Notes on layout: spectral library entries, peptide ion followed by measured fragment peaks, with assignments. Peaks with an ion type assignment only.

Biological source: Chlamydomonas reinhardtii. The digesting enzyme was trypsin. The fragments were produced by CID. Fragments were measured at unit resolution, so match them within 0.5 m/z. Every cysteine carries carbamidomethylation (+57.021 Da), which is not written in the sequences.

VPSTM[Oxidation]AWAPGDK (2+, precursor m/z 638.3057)
416.24[370] [y4],417.26[67] [y4 M+1],487.33[146] [y5],488.28[53] [y5 M+1],514.29[53] [b5-H2O],532.31[65] [b5],588.99[999] [y11++],603.22[122] [b6]
629.41[484] [precursor-H2O++],673.35[120] [y6],744.39[109] [y7],761.39[61] [a7],789.34[64] [b7],860.38[214] [b8],861.37[121] [b8 M+1],891.40[73] [y8]
929.47[53] [a9],992.43[60] [y9],1079.47[179] [y10],1080.48[94] [y10 M+1]
Estimated confidence: 99%

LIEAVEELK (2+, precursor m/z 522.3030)
199.16[162] [a2],227.14[182] [b2],260.18[33] [y2],356.22[59] [b3],357.15[11] [b3 M+1],389.24[28] [y3],427.19[53] [b4],500.22[50] [y4-H2O]
513.40[68] [precursor-H2O++],617.33[104] [y5],618.33[21] [y5 M+1],655.26[23] [b6],688.35[174] [y6],689.40[62] [y6 M+1],784.49[75] [b7],785.46[18] [b7 M+1]
799.46[21] [y7-H2O],817.41[999] [y7],818.36[400] [y7 M+1],897.44[33] [b8],898.48[14] [b8 M+1],930.47[24] [y8]
Estimated confidence: 99%

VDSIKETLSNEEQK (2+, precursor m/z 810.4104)
284.12[88] [b3-H2O],397.21[113] [b4-H2O],603.43[311] [y10++],647.31[206] [y5],654.33[186] [b6-H2O],659.95[102] [y11++],672.30[332] [b6],673.24[81] [b6 M+1]
703.42[918] [y12++],734.32[655] [y6],735.38[100] [y6 M+1],773.28[165] [b7],801.22[662] [precursor-H2O++],847.39[277] [y7],848.41[111] [y7 M+1],886.44[267] [b8]
931.54[87] [y8-NH3],948.47[637] [y8],949.52[215] [y8 M+1],1059.56[193] [a10 or y9-H2O],1077.49[999] [y9],1078.44[328] [y9 M+1],1205.63[528] [y10],1206.61[196] [y10 M+1]
1345.72[225] [b12],1346.70[87] [b12 M+1],1473.84[85] [b13]
Estimated confidence: 99%